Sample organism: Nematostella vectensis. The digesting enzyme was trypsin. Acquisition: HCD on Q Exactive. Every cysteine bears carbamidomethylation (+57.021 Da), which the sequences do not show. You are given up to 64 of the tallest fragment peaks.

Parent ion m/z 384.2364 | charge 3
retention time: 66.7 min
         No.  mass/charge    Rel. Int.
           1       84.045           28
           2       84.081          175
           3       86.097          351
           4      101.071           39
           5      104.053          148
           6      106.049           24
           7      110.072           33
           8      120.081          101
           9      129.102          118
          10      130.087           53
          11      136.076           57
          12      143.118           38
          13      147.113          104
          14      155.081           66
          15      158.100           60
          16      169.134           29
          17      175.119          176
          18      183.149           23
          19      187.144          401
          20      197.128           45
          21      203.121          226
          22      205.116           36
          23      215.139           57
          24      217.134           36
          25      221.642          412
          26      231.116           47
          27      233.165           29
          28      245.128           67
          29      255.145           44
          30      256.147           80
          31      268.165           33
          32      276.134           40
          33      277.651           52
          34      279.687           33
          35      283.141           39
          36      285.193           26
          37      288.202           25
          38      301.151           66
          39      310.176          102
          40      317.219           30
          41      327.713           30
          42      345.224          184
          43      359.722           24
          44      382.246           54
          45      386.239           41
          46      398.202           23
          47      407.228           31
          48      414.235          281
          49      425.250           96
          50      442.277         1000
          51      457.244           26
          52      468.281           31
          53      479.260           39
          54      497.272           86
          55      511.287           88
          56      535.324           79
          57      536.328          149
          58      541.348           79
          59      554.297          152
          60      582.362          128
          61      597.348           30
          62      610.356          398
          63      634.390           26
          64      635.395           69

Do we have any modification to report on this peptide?
Negative.

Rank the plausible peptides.
KGDIPVVPGLR, probability 99%

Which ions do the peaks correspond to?
imm. K-NH3 at 84.081, imm. L/I at 86.097, int. PG at 155.081, int. PV-CO at 169.134, y1 at 175.119, int. PV at 197.128, y4^2 at 221.642, b5^2 at 256.147, int. PGL at 268.165, b3-H2O at 283.141, y2 at 288.202, b3 at 301.151, y3 at 345.224, a4 at 386.239, b4 at 414.235, y4-NH3 at 425.250, y4 at 442.277, b5 at 511.287, y5 at 541.348, a6 at 582.362, b6 at 610.356

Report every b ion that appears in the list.
b3, b4, b5 and b6.

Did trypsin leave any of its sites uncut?
The enzyme failed to cut after K1, giving a count of 1.

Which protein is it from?
DOMON domain-containing protein (NEMVEDRAFT_v1g208842, A7S9I0), residues 153 to 163 (shared; other genes: 1).